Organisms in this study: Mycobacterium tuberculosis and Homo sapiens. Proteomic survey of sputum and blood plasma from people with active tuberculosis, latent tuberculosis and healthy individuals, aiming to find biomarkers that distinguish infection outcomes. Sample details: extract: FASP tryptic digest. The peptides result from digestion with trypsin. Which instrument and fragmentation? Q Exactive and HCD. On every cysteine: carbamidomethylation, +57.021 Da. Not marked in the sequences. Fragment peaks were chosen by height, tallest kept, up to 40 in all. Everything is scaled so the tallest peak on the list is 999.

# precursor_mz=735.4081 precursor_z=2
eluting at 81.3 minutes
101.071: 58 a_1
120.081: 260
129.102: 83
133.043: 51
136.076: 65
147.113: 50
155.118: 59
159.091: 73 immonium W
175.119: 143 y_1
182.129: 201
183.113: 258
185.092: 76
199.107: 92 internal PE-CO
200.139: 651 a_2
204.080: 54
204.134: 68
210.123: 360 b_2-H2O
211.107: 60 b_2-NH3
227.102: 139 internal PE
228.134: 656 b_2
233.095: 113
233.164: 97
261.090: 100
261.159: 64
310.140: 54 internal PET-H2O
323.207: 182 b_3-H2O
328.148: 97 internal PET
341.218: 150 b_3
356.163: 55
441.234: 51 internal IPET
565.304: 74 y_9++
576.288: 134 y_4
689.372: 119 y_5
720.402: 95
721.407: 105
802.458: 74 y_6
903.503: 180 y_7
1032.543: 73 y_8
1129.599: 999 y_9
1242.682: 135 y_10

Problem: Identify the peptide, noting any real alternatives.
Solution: QVIPETLLSWQR
Confidence in the match: 99%

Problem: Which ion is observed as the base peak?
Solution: The peak at m/z 1129.599 is assigned to y_9, which represents the last 9 residues (PETLLSWQR), charge 1+.

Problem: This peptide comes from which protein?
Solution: Phospholipase B-like 1 (PLBD1, Q6P4A8, Homo sapiens), residues 314 to 325.

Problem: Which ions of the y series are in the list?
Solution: y1, y4, y5, y6, y7, y8, y9 and y10.

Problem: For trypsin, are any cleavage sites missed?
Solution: None present.